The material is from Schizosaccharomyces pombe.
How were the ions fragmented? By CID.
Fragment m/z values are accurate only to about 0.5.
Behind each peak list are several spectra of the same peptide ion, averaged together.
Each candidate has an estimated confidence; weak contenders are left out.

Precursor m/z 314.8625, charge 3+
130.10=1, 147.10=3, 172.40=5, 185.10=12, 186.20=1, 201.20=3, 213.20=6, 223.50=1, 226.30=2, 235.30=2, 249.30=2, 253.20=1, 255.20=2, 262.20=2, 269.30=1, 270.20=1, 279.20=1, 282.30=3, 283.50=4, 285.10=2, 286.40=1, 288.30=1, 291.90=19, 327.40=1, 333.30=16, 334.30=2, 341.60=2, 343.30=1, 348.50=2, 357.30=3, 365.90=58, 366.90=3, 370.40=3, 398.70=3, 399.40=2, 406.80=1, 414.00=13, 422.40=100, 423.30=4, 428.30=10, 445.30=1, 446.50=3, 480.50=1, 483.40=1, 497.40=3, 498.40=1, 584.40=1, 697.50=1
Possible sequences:
- VLRQIADK (confidence 99%)
PTMs: none; Chemical formula: C41H75N13O12; Bonds covered: 6 of 7; Organism: Schizosaccharomyces pombe; Stretches of unproven order: R3-Q4
Peak identities: {"147.10": "y1", "185.10": "b3 2+ or a2", "213.20": "b2", "249.30": "b4 2+", "262.20": "y2", "333.30": "y3", "365.90": "y6 2+", "398.70": "b7 2+", "414.00": "y7-NH3 2+", "422.40": "y7 2+", "428.30": "y4-H2O", "497.40": "b4", "498.40": "b4 iso1"}